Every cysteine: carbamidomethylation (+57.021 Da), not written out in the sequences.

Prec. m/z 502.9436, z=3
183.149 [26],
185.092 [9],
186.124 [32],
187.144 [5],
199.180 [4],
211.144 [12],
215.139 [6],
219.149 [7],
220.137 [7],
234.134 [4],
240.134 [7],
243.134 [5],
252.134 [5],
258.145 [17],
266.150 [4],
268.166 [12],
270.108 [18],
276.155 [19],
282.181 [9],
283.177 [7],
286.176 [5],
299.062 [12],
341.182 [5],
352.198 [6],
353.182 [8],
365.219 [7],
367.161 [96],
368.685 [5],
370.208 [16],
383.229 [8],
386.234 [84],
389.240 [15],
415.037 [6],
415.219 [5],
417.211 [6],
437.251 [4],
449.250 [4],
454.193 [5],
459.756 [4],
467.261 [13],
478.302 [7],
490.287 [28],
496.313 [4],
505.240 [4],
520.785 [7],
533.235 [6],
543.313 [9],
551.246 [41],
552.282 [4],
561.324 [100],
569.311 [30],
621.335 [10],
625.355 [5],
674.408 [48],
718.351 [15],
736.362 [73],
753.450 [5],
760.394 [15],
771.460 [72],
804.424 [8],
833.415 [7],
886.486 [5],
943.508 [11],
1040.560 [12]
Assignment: GKPSPPGDPLATIEK (almost certain, 99%)
Molecular formula: C67H111N17O22 | Calculated monoisotopic mass: 1505.8090 Da | Cleavages seen: 12 of 14 | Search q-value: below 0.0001 | From protein: Iron-sulfur clusters transporter ATM1, mitochondrial (CTHT_0050000, G0SBE6) | Position in protein: 70-84 | Protein's organism: Chaetomium thermophilum | Measured neutral mass: 1505.809 Da
Peak identities:
561.324  y5
367.161  internal-PPGD
386.234  y7²⁺
736.362  b8
771.460  y7
674.408  y6
551.246  internal-PSPPGD
186.124  b2
569.311  y11²⁺
490.287  y4
183.149  internal-PL-CO
276.155  y2
270.108  internal-PGD
258.145  y2-H2O
370.208  b4
389.240  y3
718.351  b8-H2O
467.261  b5
268.166  internal-LAT-H2O
1040.560  y10
211.144  internal-PL
943.508  y9
621.335  b7
185.092  internal-PS
282.181  internal-PLA
543.313  y5-H2O
383.229  internal-PLAT
353.182  b4-NH3
833.415  b9
520.785  y10²⁺
283.177  b3
417.211  b9²⁺
352.198  b4-H2O
215.139  internal-TI
415.219  internal-ATIE
886.486  y8
625.355  internal-PLATIE
286.176  internal-LAT
252.134  internal-PPG
187.144  internal-TI-CO
368.685  b8²⁺
243.134  internal-IE
753.450  y7-H2O
449.250  b5-H2O
266.150  b3-NH3
496.313  internal-PLATI
234.134  b5²⁺

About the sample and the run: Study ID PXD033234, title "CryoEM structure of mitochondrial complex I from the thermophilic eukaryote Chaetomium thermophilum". organism=Thermochaetoides thermophila. Conditions of this sample: material: purified mitochondrial complex I. Enzyme: trypsin. Fragment spectra were generated by HCD and measured on Orbitrap Fusion Lumos.